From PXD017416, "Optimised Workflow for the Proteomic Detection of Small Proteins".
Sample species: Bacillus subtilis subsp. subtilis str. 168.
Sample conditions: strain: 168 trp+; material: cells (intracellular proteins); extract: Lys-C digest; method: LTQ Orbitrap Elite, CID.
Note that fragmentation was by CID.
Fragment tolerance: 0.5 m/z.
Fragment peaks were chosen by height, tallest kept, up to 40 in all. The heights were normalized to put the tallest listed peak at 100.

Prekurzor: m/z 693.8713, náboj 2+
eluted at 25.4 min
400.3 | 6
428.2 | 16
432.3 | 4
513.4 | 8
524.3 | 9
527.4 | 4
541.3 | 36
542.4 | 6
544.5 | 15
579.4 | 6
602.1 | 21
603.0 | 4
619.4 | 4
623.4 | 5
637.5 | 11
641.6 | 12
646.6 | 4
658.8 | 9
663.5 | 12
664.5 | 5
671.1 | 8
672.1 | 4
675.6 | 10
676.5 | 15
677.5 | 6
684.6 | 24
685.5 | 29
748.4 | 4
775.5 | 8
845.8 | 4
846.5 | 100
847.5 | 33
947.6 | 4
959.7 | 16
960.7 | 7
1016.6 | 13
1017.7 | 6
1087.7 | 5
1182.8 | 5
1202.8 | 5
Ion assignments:
ion	m/z
y5	646.6
y6	775.5
y7	846.5
y8	959.7
y9	1016.6
y10	1087.7
y10(2+)	544.5
y11(2+)	602.1
y12(2+)	637.5
b5	428.2
b6	541.3
a5	400.3
a6	513.4
b6+i	542.4
y7+i	847.5
y8+i	960.7
y9+i	1017.7
Candidates:
1. LADAGLAEEELKK | 0.90
Formula: C60H103N15O22
Calculated monoisotopic mass: 1385.7402 Da
Matched intensity: 62%
Bonds covered: 8 of 12
Protein match: ComE operon protein 2 (comEB, P32393)
Species: Bacillus subtilis